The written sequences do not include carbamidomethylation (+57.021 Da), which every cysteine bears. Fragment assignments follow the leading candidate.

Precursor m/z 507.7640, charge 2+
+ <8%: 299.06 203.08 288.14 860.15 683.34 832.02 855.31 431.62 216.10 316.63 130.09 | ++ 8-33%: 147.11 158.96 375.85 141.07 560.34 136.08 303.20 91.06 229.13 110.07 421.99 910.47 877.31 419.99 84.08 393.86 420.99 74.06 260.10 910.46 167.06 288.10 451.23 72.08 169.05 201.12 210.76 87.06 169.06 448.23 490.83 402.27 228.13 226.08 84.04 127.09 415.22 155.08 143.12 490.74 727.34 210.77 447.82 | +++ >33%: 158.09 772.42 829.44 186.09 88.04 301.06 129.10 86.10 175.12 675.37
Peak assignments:
- 147.11: y1
- 303.20: y3
- 402.27: y4
- 560.34: y6
- 675.37: y7
- 772.42: y8
- 829.44: y9
- 415.22: y9²⁺
- 186.09: b2
- 129.10: y1-H2O
- 130.09: y1-NH3
- 169.06: b2-NH3
- 226.08: b3-NH3
- 87.06: a1
- 158.09: a2
- 127.09: GP-CO internal
- 155.08: GP internal
- 228.13: AVG internal
- 72.08: V immonium
- 84.08: K-NH3 immonium
- 88.04: D immonium
Interpretation: NAGPDSAVGVK
Assignment confidence: 0.99
Runners-up: none
Elemental formula: C42H71N13O16
Monoisotopic mass: 1013.5142 Da
Precursor error: -0.7 ppm
Explained intensity: 50%
Backbone bonds with an ion: 7 of 10
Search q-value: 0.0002
Protein match: DUF11 domain-containing protein (NVIE_000940, A0A060HFX5)
Residues the ladder does not order: N1-A2, S6-A7, G9-V10

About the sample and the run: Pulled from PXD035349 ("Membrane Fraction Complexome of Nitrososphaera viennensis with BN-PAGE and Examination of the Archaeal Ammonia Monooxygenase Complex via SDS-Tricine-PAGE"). Sample species: Nitrososphaera viennensis EN76. Sample details: strain: EN76; material: membrane fraction; medium: freshwater medium with ammonium chloride and pyruvate; setting: continuous bioreactor culture; extract: n-dodecyl-beta-D-maltoside solubilised membrane proteins, gel bands. The digesting enzyme was trypsin. Mass spectrometer: Q Exactive HF. Where isotope peaks gave a fragment's charge, it was converted to its singly charged m/z.